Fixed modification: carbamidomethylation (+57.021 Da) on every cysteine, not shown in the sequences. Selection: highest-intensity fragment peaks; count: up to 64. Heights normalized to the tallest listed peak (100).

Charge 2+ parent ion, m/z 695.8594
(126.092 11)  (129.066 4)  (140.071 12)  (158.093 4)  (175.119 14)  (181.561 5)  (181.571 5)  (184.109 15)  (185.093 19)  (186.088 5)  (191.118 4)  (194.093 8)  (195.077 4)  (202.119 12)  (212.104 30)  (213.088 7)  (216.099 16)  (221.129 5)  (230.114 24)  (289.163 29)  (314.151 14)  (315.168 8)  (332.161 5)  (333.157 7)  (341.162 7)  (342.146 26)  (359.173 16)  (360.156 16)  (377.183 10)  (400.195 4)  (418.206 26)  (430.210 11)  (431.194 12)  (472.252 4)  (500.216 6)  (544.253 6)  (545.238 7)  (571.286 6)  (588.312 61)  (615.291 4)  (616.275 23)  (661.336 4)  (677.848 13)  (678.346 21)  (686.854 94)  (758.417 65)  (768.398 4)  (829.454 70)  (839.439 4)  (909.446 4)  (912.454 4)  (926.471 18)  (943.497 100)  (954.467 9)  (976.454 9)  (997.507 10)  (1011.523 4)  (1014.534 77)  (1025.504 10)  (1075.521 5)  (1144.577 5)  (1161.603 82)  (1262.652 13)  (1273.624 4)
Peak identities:
- y1, 175.12
- y2, 289.16
- y3, 418.21
- y4, 588.31
- y5, 758.42
- y6, 829.45
- y7, 943.50
- y7(2+), 472.25
- y8, 1014.53
- y9, 1161.60
- y10, 1262.65
- b2, 230.11
- b3, 377.18
- y1-17, 158.09
- y3-18, 400.20
- y4-17, 571.29
- y7-17, 926.47
- y8-17, 997.51
- y9-17, 1144.58
- b2-18, 212.10
- b2-17, 213.09
- b3-18, 359.17
- b3-17, 360.16
- b4-18, 430.21
- b4-17, 431.19
- b5-18, 544.25
- b5-17, 545.24
- b6-18, 615.29
- b6-17, 616.28
- a2, 202.12
- prec-18(2+), 686.85
- int(AN), 186.09
- int(FAN), 333.16
- imm K(ac)-17, 126.09
What it could be:
1) QTFANAK(+42.01)K(+42.01)ENR 0.90
PTMs: acetylation on K7 and acetylation on K8
Explained intensity: 77%
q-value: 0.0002
Taxon: Saccharomyces cerevisiae
Neutral mass: 1389.704 Da

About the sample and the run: The sample material stems from Saccharomyces cerevisiae. Recorded for this sample: material: cells; medium: medium lacking leucine and uracil. Peptides were produced with trypsin as the protease. MS/MS on Orbitrap Eclipse, fragmentation by HCD.